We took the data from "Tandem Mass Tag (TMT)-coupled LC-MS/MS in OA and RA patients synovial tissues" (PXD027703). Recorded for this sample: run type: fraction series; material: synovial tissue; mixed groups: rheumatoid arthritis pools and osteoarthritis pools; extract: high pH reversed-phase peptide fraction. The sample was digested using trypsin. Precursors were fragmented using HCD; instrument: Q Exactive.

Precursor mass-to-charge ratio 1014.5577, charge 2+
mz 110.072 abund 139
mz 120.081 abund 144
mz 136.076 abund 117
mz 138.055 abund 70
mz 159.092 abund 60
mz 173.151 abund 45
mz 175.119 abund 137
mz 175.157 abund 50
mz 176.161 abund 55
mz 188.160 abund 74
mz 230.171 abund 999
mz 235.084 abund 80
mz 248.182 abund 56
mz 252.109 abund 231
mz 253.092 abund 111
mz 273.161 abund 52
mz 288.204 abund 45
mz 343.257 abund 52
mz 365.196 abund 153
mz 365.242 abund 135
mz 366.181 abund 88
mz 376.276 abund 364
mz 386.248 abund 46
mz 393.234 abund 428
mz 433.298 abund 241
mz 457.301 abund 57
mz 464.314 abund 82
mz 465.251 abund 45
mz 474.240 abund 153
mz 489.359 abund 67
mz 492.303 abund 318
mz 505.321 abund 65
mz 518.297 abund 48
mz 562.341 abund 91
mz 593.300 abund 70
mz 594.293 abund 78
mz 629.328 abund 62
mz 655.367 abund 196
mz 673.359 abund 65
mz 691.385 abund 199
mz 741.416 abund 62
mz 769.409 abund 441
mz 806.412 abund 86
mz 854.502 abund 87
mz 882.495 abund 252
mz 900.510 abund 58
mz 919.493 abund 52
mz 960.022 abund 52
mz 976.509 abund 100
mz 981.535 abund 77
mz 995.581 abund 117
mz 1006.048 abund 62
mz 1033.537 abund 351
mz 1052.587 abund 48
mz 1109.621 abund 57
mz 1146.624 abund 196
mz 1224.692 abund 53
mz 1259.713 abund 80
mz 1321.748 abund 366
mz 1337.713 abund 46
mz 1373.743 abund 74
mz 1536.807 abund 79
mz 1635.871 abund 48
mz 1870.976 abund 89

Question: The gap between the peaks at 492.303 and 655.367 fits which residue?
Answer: The gap amounts to 163.064; the matching residue is tyrosine (Y) at residue mass 163.063.

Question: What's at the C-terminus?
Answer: Lysine [K].

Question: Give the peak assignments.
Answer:
376.276,y1
433.298,y2
562.341,y3
691.385,y4
806.412,y5
919.493,y6
976.509,y7
1033.537,y8
1146.624,y9
1259.713,y10
1373.743,y11
1536.807,y12
1635.871,y13
393.234,b1
492.303,b2
655.367,b3
769.409,b4
882.495,b5
995.581,b6
1109.621,b8
365.242,a1
741.416,a4
854.502,a5
1006.048,precursor-NH3 2+
136.076,immonium Y
230.171,cleaved tag

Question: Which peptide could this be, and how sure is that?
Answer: (+229.16)-YVYNIIGGLDEEGK(+229.16) (near certain)

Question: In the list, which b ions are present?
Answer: b1, b2, b3, b4, b5, b6 and b8.